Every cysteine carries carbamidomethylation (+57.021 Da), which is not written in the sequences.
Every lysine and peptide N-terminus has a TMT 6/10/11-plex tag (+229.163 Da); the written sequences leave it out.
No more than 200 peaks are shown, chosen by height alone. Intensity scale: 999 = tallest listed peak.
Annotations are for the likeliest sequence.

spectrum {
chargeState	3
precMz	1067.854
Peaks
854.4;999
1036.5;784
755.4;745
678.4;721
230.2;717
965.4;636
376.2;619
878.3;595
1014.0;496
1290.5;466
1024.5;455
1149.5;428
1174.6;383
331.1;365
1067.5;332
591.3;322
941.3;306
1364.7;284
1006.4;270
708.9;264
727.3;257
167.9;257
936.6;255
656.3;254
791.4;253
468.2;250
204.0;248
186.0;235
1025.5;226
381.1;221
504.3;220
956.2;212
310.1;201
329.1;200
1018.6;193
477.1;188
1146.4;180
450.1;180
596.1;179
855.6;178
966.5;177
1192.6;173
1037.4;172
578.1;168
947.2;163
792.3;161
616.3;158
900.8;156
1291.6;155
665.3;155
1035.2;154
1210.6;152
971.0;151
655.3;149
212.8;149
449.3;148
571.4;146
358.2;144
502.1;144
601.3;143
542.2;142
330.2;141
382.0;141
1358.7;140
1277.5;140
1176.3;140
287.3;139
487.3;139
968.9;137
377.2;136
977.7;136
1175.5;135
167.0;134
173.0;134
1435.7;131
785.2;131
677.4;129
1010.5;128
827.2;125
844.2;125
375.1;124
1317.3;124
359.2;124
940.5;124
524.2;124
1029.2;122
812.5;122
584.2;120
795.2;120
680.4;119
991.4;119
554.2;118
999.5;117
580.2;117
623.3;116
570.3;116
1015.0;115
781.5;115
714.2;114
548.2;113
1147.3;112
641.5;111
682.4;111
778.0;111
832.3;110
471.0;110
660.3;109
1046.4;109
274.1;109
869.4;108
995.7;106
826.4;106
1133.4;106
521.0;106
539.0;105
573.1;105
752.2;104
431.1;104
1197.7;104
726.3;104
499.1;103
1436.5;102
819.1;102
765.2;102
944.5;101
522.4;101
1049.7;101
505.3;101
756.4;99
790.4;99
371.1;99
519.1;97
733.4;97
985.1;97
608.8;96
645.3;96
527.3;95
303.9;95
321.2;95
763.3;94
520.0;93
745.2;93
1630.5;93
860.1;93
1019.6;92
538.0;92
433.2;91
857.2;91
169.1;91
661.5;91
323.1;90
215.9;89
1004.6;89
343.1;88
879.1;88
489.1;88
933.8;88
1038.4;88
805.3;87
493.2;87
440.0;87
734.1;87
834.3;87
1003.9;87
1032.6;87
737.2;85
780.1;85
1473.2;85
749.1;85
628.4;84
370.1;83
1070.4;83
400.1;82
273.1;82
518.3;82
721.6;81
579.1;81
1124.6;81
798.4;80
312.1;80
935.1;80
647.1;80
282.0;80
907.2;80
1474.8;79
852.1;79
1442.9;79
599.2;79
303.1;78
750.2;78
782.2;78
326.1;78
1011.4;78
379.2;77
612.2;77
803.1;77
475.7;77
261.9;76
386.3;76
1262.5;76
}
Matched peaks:
| m/z | ion |
|---|---|
| 376.2 | y1 |
| 504.3 | y2 |
| 591.3 | y3 |
| 678.4 | y4 |
| 791.4 | y5 |
| 878.3 | y6 |
| 965.4 | y7 |
| 1036.5 | y8 |
| 1149.5 | y9 |
| 1277.5 | y10 |
| 1364.7 | y11 |
| 1435.7 | y12 |
| 1174.6 | y20²⁺ |
| 331.1 | b1 |
| 542.2 | b3 |
| 656.3 | b4 |
| 755.4 | b5 |
| 854.4 | b6 |
| 941.3 | b7 |
| 1290.5 | b10 |
| 358.2 | y1-H2O |
| 660.3 | y4-H2O |
| 1024.5 | b8-H3PO4 |
| 1192.6 | b10-H3PO4 |
| 303.1 | a1 |
| 400.1 | a2 |
| 826.4 | b13²⁺ or a6 |
| 377.2 | y1 13C |
| 505.3 | y2 13C |
| 756.4 | b5 13C |
| 792.3 | y5 13C |
| 855.6 | b6 13C |
| 966.5 | y7 13C |
| 1025.5 | b8-H3PO4 13C |
| 1037.4 | y8 13C |
| 1291.6 | b10 13C |
Best match: TPNNVVST[Phospho]PAPS[Phospho]PDASQLASSLSSQK (60%); alternatively TPNNVVSTPAPS[Phospho]PDAS[Phospho]QLASSLSSQK (20%); alternatively TPNNVVST[Phospho]PAPSPDAS[Phospho]QLASSLSSQK (10%); alternatively TPNNVVS[Phospho]TPAPS[Phospho]PDASQLASSLSSQK (5%)
Precursor neutral mass: 3200.540 Da

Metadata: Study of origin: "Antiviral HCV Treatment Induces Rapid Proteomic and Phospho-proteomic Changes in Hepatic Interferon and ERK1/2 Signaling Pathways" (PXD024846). The sample was prepared from Homo sapiens. Experimental condition: material: liver biopsy; clinical group: chronic hepatitis C virus infection; treatment: before and after direct-acting antiviral therapy mixed in TMT plex. The mass spectrometer used for acquisition was Orbitrap Fusion. Fragment m/z values are accurate only to about 0.5.